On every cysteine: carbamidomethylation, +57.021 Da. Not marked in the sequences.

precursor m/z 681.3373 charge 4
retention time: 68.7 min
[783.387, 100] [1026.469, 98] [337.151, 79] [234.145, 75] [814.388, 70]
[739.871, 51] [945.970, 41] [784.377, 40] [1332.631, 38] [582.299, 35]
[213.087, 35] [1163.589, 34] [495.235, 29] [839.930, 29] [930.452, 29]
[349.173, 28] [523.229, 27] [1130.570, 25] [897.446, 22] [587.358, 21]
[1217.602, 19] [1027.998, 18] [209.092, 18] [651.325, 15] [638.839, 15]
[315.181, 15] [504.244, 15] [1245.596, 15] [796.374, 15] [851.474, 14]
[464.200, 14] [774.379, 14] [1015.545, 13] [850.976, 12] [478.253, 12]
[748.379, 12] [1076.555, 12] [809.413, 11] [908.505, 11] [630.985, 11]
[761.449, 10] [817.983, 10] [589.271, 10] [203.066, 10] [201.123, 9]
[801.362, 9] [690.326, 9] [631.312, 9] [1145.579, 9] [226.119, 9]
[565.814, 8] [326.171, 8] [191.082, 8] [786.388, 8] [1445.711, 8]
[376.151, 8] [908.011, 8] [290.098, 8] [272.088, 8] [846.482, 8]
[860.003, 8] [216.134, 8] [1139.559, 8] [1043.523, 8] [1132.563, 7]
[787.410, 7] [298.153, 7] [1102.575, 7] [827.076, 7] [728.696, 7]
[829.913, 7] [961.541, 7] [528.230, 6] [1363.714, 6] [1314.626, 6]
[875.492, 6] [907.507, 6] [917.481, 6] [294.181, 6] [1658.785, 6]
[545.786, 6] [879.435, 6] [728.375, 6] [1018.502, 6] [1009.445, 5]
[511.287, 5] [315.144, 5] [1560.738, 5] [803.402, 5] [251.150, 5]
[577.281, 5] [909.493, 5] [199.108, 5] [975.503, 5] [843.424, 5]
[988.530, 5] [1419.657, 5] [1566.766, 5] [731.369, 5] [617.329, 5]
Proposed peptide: EPQWKYPDISDSISTERILDDSK
Est. probability: 99%
Other candidates: nothing close
PTMs: none | Chemical formula: C119H184N30O43 | Calculated mass: 2721.3134 Da | Precursor error: +2.5 ppm | Explained intensity: 62% | Bonds covered: 15 of 22 | Protein: MAX gene-associated protein (MGA, Q8IWI9) | Location: 548-570 | Organism: Homo sapiens | Neutral mass: 2721.320 Da | Stretches of unproven order: E1-Y6, R17-I18, S22-K23
Fragment annotation:
mz,ion
199.108,a(2)
201.123,int(IS)
203.066,int(SD)
209.092,b(2)-H2O
213.087,int(PD)
216.134,y(2)-H2O
226.119,int(PQ)
234.145,y(2)
272.088,int(SDS-H2O)
290.098,int(SDS)
315.144,int(QW)
315.181,int(WK)
326.171,b(5)-H2O²⁺
337.151,b(3)-H2O
349.173,y(3)
376.151,int(YPD)
464.200,y(4)
504.244,int(KYPD)
523.229,b(4)-H2O
528.230,int(PDISD)
577.281,y(5)
582.299,y(10)²⁺
630.985,y(17)³⁺
638.839,y(11)²⁺
651.325,b(5)-H2O
731.369,y(13)-NH3²⁺
739.871,y(13)²⁺
774.379,y(14)-H2O²⁺
783.387,y(14)²⁺
814.388,b(6)-H2O
839.930,y(15)²⁺
846.482,y(7)
897.446,y(16)²⁺
945.970,y(17)²⁺
975.503,y(8)
1018.502,y(18)-H2O²⁺
1026.469,b(8)-H2O
1076.555,y(9)
1139.559,b(9)-H2O
1145.579,y(10)-H2O
1163.589,y(10)
1363.714,y(12)

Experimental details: Sample origin: Homo sapiens. The peptides result from digestion with trypsin. Ions fragmented via HCD.